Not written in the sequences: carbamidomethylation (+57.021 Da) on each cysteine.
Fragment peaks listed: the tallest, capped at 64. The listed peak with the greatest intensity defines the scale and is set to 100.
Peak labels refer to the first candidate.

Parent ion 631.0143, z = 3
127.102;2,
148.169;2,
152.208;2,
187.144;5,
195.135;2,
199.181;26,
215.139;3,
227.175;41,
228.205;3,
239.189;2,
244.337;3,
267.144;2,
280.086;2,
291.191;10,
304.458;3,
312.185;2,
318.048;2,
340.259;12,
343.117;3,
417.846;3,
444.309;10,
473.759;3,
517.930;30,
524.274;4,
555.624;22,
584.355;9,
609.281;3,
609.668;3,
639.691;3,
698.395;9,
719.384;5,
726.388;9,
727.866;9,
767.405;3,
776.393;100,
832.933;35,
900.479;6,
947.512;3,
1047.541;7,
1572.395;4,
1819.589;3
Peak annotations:
y13(2+) 727.866
y14(2+) 776.393
y14(3+) 517.930
y15(2+) 832.933
y15(3+) 555.624
b2 227.175
b3 340.259
a2 199.181
Best match: LILPGELAK[Succinyl]HAVSEGTR
Probability correct: 60%
Alternatives: something unlisted (prob. 40%)

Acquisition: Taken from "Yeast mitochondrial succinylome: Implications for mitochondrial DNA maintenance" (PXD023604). Biological source: Saccharomyces cerevisiae. The sample: material: mitochondria (mitoplasts); genotype: wild type; extract: anti-succinyllysine enrichment. Cleaved with trypsin. These are HCD spectra acquired on LTQ Orbitrap Elite.